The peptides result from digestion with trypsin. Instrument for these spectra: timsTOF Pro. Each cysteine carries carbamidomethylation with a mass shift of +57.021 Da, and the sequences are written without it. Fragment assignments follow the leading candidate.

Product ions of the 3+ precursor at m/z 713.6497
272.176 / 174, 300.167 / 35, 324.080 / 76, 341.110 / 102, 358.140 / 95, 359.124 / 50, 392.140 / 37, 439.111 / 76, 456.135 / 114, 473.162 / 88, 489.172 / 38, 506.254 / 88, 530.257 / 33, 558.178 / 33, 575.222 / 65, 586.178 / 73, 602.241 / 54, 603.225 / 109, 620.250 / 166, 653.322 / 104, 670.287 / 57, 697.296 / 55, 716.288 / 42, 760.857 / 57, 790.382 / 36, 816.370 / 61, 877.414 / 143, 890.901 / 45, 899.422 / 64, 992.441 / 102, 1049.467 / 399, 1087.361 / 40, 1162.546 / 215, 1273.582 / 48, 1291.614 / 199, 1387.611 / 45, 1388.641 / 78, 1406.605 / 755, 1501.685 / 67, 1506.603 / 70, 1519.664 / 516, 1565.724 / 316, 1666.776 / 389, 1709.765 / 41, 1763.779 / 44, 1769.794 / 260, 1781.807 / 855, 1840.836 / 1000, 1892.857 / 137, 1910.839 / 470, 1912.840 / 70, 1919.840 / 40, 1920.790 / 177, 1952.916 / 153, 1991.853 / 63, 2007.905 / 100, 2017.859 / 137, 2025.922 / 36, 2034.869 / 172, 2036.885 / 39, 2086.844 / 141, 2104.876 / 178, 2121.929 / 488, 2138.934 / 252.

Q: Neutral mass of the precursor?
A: The value is 2137.927 Da, the product of (m/z − 1.00728) and 3.

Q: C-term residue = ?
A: Lysine, written K.

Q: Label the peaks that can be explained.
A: y5 (506.254), y6 +F (653.322), y7 +H (790.382), y8 +S (877.414), y9 +D (992.441), y10 +G (1049.467), y11 +I (1162.546), y12 +E (1291.614), y13 +D (1406.605), y15 +FL (1666.776), y16 +D (1781.807), y17 +E (1910.839), b3 +NNE (358.140), b4 +D (473.162), y12-H2O (1273.582), y14-H2O (1501.685), y16-H2O (1763.779), y17-H2O (1892.857), b3-NH3 (341.110), b4-NH3 (456.135), b6-NH3 (716.288), prec (2138.934)

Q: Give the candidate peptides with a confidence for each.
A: NNEDFLDEIGDSHFSSNAK
Certainty: confident

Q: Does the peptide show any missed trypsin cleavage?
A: Missed cleavages: none.